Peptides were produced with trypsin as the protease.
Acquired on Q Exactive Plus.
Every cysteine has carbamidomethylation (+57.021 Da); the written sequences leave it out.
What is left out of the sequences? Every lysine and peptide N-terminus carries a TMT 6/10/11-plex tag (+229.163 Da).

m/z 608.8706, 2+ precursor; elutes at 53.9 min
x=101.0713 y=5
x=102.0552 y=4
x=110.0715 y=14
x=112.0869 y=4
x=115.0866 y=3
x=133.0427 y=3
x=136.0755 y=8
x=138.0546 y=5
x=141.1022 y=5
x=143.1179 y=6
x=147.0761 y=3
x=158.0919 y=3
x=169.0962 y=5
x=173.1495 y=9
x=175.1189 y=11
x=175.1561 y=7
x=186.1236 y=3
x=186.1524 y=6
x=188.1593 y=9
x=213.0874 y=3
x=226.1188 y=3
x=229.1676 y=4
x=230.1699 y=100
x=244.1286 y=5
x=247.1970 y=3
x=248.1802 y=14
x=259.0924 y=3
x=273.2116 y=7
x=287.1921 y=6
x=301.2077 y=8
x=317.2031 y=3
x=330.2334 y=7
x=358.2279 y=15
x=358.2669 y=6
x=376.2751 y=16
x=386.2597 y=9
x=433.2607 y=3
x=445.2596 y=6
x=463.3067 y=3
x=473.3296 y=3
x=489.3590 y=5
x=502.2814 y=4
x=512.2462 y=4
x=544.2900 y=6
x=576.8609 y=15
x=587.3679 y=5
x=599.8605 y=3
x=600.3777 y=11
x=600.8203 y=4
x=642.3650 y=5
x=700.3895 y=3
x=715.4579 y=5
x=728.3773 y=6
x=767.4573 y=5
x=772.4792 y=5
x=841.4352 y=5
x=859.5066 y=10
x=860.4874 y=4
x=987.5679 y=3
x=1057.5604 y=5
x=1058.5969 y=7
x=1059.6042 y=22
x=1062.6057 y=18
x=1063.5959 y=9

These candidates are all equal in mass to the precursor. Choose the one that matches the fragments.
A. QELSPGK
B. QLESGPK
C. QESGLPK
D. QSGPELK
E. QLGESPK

D = QSGPELK. Count the b and y ions that match: 3 for A, 4 for B, 4 for C, 9 for D and 4 for E.

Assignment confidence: 98%
Labelled peaks: Imm-Q at 101.0713; Imm-E at 102.0552; tag ion at 230.1699; a(1) at 330.2334; b(1) at 358.2279; y(1)-H2O at 358.2669; y(1) at 376.2751; b(2) at 445.2596; y(2) at 489.3590; b(3) at 502.2814; prec-H2O^2+ at 599.8605; y(4) at 715.4579; b(5) at 728.3773; y(5) at 772.4792; y(6) at 859.5066